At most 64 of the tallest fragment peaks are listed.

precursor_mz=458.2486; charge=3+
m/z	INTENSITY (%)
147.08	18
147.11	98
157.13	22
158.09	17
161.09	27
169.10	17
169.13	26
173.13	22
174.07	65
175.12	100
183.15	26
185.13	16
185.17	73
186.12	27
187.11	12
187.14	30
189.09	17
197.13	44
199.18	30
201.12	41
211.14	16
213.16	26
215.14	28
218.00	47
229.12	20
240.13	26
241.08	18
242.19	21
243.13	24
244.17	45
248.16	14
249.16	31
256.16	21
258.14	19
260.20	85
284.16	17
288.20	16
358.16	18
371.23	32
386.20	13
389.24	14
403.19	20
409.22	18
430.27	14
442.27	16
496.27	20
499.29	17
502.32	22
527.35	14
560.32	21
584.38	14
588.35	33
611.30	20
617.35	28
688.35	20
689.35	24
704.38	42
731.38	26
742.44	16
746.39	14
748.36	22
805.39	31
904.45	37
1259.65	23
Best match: IKQEQEDLELK (0.99)
Mods: none | Formula: C59H101N15O22 | Calculated monoisotopic mass: 1371.7246 Da | Precursor mass error: -0.4 ppm | From protein: Golgin subfamily A member 4 (GOLGA4, Q13439)
Peaks accounted for:
mz,ion
147.11,y1
260.20,y2
371.23,y3-H2O
617.35,y5
1259.65,y10
502.32,y4
242.19,b2
499.29,b4
746.39,y6
389.24,y3

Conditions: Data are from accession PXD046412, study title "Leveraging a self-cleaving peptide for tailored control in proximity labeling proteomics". The sample under study is from Homo sapiens. Sample details: material: cells; extract: streptavidin pull-down of biotinylated proteins. The sample was digested using trypsin. Data were collected on Q Exactive HF. Peaks come from MaxQuant's processed lists, in which most multiply charged fragments are given as 1+.